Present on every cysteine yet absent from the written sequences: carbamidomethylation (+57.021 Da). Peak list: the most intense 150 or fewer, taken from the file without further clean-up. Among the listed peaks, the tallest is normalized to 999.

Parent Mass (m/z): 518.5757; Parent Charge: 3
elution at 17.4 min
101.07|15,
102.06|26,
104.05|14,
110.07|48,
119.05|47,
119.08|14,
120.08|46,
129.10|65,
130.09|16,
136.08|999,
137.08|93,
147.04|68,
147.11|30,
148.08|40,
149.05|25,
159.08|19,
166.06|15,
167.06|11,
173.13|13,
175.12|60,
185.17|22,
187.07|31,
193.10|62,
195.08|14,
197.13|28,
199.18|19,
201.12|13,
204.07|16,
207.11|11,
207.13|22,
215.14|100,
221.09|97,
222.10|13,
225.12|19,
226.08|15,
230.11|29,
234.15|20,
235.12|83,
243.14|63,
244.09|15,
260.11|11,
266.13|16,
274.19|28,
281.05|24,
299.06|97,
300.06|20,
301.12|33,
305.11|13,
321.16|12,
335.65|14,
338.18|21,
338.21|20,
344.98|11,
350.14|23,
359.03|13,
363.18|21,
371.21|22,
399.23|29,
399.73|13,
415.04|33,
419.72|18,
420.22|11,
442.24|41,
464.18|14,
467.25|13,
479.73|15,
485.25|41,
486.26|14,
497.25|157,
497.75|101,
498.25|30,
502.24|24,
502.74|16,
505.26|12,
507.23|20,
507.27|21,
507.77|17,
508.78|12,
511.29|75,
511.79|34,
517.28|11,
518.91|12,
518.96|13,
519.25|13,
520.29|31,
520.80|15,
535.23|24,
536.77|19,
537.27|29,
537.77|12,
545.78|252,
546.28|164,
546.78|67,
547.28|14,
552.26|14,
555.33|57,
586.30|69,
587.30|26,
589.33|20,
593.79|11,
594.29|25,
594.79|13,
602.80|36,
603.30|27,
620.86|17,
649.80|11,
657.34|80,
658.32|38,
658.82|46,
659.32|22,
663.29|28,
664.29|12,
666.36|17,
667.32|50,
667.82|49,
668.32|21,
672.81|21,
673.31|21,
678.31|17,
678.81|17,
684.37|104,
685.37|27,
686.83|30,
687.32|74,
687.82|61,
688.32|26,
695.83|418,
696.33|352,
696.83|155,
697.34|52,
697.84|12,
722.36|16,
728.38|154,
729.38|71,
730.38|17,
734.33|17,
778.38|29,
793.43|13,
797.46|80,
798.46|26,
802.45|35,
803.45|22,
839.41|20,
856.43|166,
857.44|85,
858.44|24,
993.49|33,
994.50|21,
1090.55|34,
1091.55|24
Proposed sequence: YGENPHQAATFYR [99%]
Molecular formula: C70H96N20O21 | Monoisotopic mass: 1552.7059 Da | Error: -0.4 ppm | Backbone bonds with an ion: 12 of 12
Assigned peaks: y1 175.12, y2 338.18, y3 485.25, y4 586.30, y5 657.34, y6 728.38, y7 856.43, y8 993.49, y8^2+ 497.25, y9 1090.55, y9^2+ 545.78, y10^2+ 602.80, y11^2+ 667.32, y12^2+ 695.83, b2 221.09, b3 350.14, b4 464.18, y2-17 321.16, y7-17 839.41, y7-18^2+ 419.72, y9-18^2+ 536.77, y9-17^2+ 537.27, y10-18^2+ 593.79, y10-17^2+ 594.29, y12-18^2+ 686.83, y12-17^2+ 687.32, a2 193.10, internal GE-28 159.08, internal GE 187.07, internal PH-28 207.13, internal EN-18 226.08, internal PH 235.12, internal EN 244.09, internal HQ 266.13, internal GEN 301.12, internal PHQ 363.18, internal PHQAA 505.26, immonium Q 101.07, immonium E 102.06, immonium H 110.07, immonium F 120.08, immonium Y 136.08, immonium Y isotope 137.08, b2 isotope 222.10, y7-18^2+ isotope 420.22, y3 isotope 486.26, y8^2+ isotope 497.75, y8^2+ 2nd isotope 498.25, y9-17^2+ isotope 537.77, y9^2+ isotope 546.28, y9^2+ 2nd isotope 546.78, y9^2+ 3rd isotope 547.28, y4 isotope 587.30, y10-17^2+ isotope 594.79, y10^2+ isotope 603.30, y11^2+ isotope 667.82, y11^2+ 2nd isotope 668.32, y12-17^2+ isotope 687.82, y12-17^2+ 2nd isotope 688.32, y12^2+ isotope 696.33, y12^2+ 2nd isotope 696.83, y12^2+ 3rd isotope 697.34, y6 isotope 729.38, y6 2nd isotope 730.38, y7 isotope 857.44, y7 2nd isotope 858.44, y8 isotope 994.50, y9 isotope 1091.55

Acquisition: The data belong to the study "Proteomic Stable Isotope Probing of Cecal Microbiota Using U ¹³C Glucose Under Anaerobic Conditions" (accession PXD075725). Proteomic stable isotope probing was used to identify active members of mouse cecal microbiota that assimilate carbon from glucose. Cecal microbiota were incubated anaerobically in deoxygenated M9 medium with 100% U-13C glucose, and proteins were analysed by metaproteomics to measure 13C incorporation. Sample conditions: organism: mouse cecal microbiota; treatment: 100% U-13C glucose labelling; medium: deoxygenated M9 medium with 0.3 g/L sodium thioglycolate; setting: anaerobic incubation. The sample was digested using trypsin. Recorded with HCD fragmentation (instrument: Orbitrap Fusion Lumos).